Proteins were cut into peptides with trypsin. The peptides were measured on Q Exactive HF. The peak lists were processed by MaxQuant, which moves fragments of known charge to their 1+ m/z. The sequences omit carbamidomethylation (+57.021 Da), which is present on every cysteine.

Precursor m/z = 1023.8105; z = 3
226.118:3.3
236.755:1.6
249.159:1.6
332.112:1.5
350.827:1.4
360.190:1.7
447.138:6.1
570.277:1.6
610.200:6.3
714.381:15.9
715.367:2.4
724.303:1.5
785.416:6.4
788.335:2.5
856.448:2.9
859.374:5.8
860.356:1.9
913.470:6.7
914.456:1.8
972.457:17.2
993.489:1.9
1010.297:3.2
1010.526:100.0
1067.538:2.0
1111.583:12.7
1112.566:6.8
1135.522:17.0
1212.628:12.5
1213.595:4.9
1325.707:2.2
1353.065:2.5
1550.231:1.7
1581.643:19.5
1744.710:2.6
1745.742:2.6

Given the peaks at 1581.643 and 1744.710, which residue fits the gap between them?
The interval measures 163.067 and matches tyrosine (Y), residue mass 163.063.

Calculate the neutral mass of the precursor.
Take the m/z, subtract 1.00728, multiply what remains by 3, and you get 3068.410 Da.

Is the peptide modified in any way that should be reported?
Yes, it has oxidation on M7.

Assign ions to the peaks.
714.381 -> y6, 785.416 -> y7 +A, 856.448 -> y8 +A, 913.470 -> y9 +G, 1010.526 -> y10 +P, 1111.583 -> y11 +T, 1212.628 -> y12 +T, 1325.707 -> y13 +L, 570.277 -> b5, 788.335 -> b7 +AM(ox), 859.374 -> b8 +A, 972.457 -> b9 +L, 1135.522 -> b10 +Y, 1581.643 -> b14, 1744.710 -> b15 +Y, 993.489 -> y10-NH3, 226.118 -> PGA internal, 447.138 -> TDDD internal

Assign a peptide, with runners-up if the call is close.
1. DFIGHAM(ox)ALYTDDDYLTTPGAAPEAIER [98%]

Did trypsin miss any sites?
Count: 0.

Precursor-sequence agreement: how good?
Calculation gives m/z 1023.8097, hence an error of +0.8 ppm.

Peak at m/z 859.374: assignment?
m/z 859.374 is identified as b8, representing the first 8 residues (DFIGHAMA), charge 1+.